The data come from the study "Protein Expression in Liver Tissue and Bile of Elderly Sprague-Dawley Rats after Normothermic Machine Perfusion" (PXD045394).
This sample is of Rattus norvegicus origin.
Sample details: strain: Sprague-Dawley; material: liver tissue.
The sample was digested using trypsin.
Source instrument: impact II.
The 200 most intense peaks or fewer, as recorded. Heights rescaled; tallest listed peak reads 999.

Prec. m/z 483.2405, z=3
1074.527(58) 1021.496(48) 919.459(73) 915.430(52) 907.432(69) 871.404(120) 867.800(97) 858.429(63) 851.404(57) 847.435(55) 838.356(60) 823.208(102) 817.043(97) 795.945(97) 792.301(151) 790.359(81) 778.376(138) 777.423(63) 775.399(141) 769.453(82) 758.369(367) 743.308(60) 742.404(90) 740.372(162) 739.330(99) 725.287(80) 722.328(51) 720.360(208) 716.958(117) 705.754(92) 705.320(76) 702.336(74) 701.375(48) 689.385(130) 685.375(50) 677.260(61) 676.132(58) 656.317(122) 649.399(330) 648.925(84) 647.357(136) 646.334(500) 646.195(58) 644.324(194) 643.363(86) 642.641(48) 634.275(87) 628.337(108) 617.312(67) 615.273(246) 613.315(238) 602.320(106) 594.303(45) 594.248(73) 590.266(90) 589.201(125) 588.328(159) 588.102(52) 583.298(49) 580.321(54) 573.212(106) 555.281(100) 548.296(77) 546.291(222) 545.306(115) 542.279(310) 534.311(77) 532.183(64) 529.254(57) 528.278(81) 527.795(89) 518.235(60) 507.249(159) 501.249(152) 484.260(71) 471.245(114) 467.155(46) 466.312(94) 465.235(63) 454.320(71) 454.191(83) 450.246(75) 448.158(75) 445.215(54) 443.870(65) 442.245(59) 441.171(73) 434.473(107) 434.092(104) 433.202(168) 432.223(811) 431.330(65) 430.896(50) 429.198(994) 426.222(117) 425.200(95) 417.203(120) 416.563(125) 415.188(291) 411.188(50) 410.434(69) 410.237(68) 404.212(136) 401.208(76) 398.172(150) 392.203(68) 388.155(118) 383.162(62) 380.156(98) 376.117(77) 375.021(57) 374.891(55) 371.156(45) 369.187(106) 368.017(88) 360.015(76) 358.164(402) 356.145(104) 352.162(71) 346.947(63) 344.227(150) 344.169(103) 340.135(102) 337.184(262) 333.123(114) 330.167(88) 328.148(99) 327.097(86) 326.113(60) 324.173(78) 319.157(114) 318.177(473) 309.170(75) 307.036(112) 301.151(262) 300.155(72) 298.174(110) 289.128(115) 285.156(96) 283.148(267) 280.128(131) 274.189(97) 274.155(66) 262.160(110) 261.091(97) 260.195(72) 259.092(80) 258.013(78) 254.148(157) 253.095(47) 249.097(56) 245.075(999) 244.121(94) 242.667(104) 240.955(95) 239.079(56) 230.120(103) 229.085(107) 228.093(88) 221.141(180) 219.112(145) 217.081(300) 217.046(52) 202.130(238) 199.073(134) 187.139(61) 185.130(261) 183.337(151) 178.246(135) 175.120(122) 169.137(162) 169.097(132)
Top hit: DEIAIMETINNGK, 99%
Mods: none
Theoretical neutral mass: 1446.7024 Da
Error: -1.9 ppm
Explained intensity: 28%
Cleavages seen: 8 of 12
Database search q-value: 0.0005
Species: Rattus norvegicus
Measured neutral mass: 1446.700 Da
Explained peaks: y3 (318.177); y4 (432.223); y5 (545.306); y7 (775.399); y11^2+ (602.320); b2 (245.075); b3 (358.164); b4 (429.198); b5 (542.279); y3-NH3 (301.151); y4-NH3 (415.188); y5-NH3 (528.278); y6-H2O (628.337); y7-NH3 (758.369); y8-NH3^2+ (445.215); y9-H2O^2+ (501.249); b4-H2O (411.188); a2 (217.081); a3 (330.167)